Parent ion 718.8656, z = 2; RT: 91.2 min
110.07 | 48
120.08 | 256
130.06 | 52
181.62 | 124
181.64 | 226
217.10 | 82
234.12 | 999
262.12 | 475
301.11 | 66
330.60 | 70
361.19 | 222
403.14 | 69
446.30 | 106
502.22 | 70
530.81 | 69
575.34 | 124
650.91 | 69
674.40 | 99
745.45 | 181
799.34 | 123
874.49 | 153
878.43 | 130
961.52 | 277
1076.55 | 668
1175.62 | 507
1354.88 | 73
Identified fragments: 446.30 y4, 575.34 y5 +E, 674.40 y6 +V, 745.45 y7 +A, 874.49 y8 +E, 961.52 y9 +S, 1076.55 y10 +D, 1175.62 y11 +V, 262.12 b2 +NF, 361.19 b3 +V, 234.12 a2, 120.08 F immonium
Shortlist:
#1 NFVDSEAVESVLK (prob. 0.99)
Modifications: none
Calculated mass: 1435.7195 Da
Precursor mass error: -2.0 ppm
Explained intensity: 76%
Precursor neutral mass: 1435.717 Da
Residues whose order the peaks leave open: N1-F2, S10-K13

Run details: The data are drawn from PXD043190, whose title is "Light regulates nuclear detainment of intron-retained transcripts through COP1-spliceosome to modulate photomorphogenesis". The biological source of the sample is Arabidopsis thaliana. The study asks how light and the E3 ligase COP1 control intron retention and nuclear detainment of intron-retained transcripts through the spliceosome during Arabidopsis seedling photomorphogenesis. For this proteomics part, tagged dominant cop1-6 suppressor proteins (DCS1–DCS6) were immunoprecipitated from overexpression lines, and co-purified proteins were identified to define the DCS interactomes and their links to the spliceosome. Enzyme used for proteolysis: trypsin. Peptides were fragmented with HCD and the spectra were recorded on Orbitrap Fusion.